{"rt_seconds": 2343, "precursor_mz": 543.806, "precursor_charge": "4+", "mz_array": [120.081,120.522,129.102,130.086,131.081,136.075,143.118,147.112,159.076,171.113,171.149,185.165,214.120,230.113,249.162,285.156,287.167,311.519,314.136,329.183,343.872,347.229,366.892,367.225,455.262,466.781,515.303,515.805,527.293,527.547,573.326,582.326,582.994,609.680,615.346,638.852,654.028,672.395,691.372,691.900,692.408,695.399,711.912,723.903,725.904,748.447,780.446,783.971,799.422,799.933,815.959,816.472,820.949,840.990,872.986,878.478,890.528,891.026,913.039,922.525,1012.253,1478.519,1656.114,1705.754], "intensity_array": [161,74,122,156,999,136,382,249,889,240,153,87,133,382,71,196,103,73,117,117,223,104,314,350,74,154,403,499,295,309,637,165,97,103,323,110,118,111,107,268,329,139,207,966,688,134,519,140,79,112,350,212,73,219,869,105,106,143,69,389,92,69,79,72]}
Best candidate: SAAVVNAIGLYM[Oxidation]RHLGVRTK
Posterior probability: 0.99
Modified residues: oxidation on M12; Calculated mass: 2171.1997 Da; Matched intensity: 54%; From protein: Rho guanine nucleotide exchange factor 1 (ARHGEF1, Q92888); Protein positions: 215-234; Species: Homo sapiens
Peak assignments: 129.102 [y1-18]; 130.086 [y1-17]; 131.081 [a2]; 136.075 [imm. Y]; 143.118 [AV-28 internal]; 147.112 [y1]; 159.076 [b2]; 171.113 [AV internal]; 214.120 [VN internal]; 230.113 [b3]; 285.156 [VNA internal]; 329.183 [b4]; 582.326 [y15^3+]; 615.346 [y16^3+]; 638.852 [y10^2+]; 691.900 [y12-64^2+]; 695.399 [y11^2+]; 723.903 [y12^2+]; 748.447 [y13-64^2+]; 780.446 [y13^2+]; 783.971 [y14-64^2+]; 815.959 [y14^2+]; 840.990 [y15-64^2+]; 872.986 [y15^2+]; 922.525 [y16^2+]

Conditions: Species: Homo sapiens. The proteins had been digested by trypsin. Fragmentation was carried out by HCD.